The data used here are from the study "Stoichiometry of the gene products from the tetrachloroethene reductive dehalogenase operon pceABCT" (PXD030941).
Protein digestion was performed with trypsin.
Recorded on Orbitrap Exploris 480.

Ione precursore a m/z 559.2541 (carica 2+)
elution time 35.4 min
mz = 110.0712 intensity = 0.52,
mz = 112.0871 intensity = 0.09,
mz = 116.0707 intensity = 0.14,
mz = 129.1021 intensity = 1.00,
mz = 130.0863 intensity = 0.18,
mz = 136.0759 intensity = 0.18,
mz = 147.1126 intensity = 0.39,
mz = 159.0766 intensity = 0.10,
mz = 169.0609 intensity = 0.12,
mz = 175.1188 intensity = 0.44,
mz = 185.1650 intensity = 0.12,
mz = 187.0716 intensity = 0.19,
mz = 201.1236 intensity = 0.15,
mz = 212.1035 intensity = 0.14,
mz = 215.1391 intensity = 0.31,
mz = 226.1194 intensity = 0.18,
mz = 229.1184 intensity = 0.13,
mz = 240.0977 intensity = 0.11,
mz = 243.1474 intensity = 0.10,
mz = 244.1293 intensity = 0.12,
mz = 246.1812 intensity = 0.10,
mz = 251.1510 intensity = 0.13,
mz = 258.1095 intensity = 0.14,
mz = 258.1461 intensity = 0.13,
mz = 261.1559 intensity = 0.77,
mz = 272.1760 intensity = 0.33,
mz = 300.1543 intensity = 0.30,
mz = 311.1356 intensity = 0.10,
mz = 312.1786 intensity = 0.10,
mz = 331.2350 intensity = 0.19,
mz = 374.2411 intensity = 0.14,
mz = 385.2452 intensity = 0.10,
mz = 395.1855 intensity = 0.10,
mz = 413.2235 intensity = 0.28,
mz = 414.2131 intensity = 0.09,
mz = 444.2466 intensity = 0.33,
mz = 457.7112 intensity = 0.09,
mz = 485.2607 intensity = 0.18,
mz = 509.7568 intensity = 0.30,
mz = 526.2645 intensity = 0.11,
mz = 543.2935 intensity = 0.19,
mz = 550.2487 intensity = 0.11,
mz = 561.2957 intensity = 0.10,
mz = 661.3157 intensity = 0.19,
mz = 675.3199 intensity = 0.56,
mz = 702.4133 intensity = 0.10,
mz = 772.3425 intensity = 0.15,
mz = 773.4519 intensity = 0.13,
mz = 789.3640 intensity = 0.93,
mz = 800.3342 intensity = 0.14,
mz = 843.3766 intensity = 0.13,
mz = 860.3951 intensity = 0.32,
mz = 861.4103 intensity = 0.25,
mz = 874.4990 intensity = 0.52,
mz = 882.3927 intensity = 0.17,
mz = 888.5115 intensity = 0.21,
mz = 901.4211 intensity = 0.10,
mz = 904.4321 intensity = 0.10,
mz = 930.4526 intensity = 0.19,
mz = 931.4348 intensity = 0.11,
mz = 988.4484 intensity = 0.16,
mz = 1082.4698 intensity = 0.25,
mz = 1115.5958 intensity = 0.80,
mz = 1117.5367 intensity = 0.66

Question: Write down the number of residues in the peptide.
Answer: The peptide is 10 residues long.

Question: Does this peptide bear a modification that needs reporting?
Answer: None to report.

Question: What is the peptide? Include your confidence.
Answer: EGAANDFTHR [firm, 99%]

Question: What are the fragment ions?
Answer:
175.1188: y1
312.1786: y2
413.2235: y3
675.3199: y5
789.3640: y6
395.1855: y6++
860.3951: y7
931.4348: y8
988.4484: y9
187.0716: b2
258.1095: b3
772.3425: y6-NH3
843.3766: y7-NH3
457.7112: y8-NH3++
169.0609: b2-H2O
240.0977: b3-H2O
311.1356: b4-H2O
159.0766: a2
550.2487: precursor-H2O++
110.0712: Imm-H
112.0871: Imm-R-NH3

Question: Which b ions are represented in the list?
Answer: b2 and b3.